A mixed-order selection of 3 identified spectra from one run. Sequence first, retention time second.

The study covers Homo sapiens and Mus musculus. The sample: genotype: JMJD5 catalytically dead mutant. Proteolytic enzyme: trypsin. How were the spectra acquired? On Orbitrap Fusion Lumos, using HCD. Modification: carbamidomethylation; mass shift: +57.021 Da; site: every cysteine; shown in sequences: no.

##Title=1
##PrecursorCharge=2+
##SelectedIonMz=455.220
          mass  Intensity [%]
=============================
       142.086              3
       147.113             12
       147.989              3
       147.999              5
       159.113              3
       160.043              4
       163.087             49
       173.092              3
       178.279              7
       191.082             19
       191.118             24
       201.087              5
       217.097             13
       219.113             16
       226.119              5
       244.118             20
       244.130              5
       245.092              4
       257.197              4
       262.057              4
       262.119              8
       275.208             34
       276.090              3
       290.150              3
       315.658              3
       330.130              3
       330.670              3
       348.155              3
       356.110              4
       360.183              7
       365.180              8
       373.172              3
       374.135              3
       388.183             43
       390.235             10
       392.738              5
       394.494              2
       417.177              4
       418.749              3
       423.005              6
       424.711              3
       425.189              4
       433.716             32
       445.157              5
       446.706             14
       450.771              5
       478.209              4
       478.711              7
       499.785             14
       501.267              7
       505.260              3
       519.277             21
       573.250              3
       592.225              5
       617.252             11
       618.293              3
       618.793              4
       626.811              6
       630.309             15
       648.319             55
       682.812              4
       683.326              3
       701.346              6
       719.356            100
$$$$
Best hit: (carb)-FAEEDKK, strong, 85%
Fragment matches:
ion	m/z
y1	147.113
a1	163.087
int. AE-CO	173.092
b1	191.082
int. AE	201.087
int. DK	244.130
y2-H2O	257.197
b2	262.119
y2	275.208
y5-H2O++	315.658
int. AEE	330.130
y6++	360.183
int. EDK	373.172
y3	390.235
int. AEED	445.157
prec-NH3++	446.706
y4-H2O	501.267
y4	519.277
y5-H2O	630.309
y5	648.319
y6-H2O	701.346
y6	719.356
Eluted at 18.1 min

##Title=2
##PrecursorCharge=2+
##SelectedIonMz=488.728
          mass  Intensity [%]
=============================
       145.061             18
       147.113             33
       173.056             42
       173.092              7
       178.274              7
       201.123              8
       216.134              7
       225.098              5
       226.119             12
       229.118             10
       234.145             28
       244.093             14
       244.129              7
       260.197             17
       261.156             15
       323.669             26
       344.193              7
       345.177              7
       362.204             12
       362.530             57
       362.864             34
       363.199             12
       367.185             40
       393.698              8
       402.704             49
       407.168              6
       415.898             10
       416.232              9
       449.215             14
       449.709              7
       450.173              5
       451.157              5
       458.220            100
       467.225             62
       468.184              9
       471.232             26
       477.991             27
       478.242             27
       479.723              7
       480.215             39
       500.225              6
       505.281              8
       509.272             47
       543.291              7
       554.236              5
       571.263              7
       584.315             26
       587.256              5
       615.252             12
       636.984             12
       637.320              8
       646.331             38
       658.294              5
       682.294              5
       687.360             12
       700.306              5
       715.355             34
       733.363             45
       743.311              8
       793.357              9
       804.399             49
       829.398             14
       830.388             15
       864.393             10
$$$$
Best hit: (carb)-EASHFQSK, strong, 90%
Fragment matches:
ion	m/z
a1	145.061
y1	147.113
b1	173.056
y2-H2O	216.134
int. SH	225.098
y2	234.145
b2	244.093
y5++	323.669
y3-H2O	344.193
y3-NH3	345.177
y3	362.204
y6++	367.185
y7-H2O++	393.698
y7++	402.704
b4-H2O	450.173
b4	468.184
prec-H2O++	479.723
prec-NH3++	480.215
int. SHFQ	500.225
y4	509.272
a5	587.256
b5	615.252
y5	646.331
y6-H2O	715.355
y6	733.363
b6	743.311
y7	804.399
Eluted at 16.0 min

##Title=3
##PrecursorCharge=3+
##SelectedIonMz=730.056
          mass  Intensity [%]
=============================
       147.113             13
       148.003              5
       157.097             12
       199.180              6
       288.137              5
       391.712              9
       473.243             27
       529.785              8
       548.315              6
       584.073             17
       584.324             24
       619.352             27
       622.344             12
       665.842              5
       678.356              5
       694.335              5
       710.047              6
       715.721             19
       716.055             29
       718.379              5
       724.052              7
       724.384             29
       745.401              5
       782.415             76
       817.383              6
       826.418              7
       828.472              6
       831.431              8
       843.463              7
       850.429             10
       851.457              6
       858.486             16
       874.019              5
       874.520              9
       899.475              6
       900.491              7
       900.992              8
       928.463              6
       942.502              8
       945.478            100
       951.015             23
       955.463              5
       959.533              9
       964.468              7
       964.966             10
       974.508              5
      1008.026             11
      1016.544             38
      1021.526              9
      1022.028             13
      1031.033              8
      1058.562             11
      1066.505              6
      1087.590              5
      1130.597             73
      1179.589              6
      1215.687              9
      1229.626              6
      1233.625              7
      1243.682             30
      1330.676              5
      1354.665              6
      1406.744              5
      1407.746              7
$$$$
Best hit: (carb)-LMTVRTITGNIYYARSGTK, strong, 85%
Fragment matches:
ion	m/z
y1	147.113
b1	157.097
b2	288.137
y7++	391.712
y8++	473.243
y9++	529.785
y5	548.315
y6	619.352
b11++	622.344
y12++	665.842
prec-H2O+++	724.052
prec-NH3+++	724.384
b6	745.401
y7	782.415
b7	858.486
y16++	900.491
y16++ isotope	900.992
b16++	942.502
y8	945.478
y17++	951.015
b8	959.533
y18-NH3++	1008.026
b18++	1021.526
b18++ isotope	1022.028
y9	1058.562
b10	1130.597
a11	1215.687
y11	1229.626
b11	1243.682
y12	1330.676
b12	1406.744
b12 isotope	1407.746
Eluted at 43.6 min